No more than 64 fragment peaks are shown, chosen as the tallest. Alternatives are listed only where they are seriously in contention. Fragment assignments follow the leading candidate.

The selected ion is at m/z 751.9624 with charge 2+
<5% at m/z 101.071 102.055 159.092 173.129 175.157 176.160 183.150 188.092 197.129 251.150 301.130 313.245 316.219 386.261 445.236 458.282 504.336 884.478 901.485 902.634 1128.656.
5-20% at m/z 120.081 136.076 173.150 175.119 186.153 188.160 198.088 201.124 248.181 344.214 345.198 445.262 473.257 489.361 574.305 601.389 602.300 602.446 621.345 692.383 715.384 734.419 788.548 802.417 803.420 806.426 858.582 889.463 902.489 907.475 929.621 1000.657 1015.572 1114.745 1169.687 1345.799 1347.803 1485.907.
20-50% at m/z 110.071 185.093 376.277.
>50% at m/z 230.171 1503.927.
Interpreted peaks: 376.277 y1 +K(+229.16); 489.361 y2 +L; 602.446 y3 +L; 788.548 y5 +SV; 344.214 b1 +(+229.16)-N; 473.257 b2 +E; 602.300 b3 +E; 715.384 b4 +L; 802.417 b5 +S; 901.485 b6 +V; 386.261 y5-NH3 2+; 316.219 a1; 445.262 a2; 574.305 a3; 102.055 imm E; 230.171 cleaved tag
Peptide call: (+229.16)-NEELSVLLK(+229.16)
Confidence: near certain
Alternatives: n/a
Mods: a TMT 6/10/11-plex tag on the N-terminus and a TMT 6/10/11-plex tag on K9; Molecular formula: C62[13C]8H121N13[15N]2O20; Calculated mass: 1501.9121 Da; Precursor error: -1.3 ppm; Share of listed intensity explained: 37%; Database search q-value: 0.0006; Stretches of unproven order: none

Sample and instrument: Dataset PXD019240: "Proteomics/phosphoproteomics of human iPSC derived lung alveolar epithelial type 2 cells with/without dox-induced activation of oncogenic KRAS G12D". Source species: Homo sapiens. Sample conditions: strain: iPSC line with NKX2-1 GFP and SFTPC tdTomato reporters; material: iPSC-derived alveolar epithelial type 2 cells; genotype: doxycycline-inducible KRAS G12D in AAVS1; extract: whole proteome; tmt mix: doxycycline vs vehicle. The enzyme used for digestion was trypsin. Acquisition was done on Q Exactive HF-X. Charge deconvolution was applied to those fragments whose charge was readable.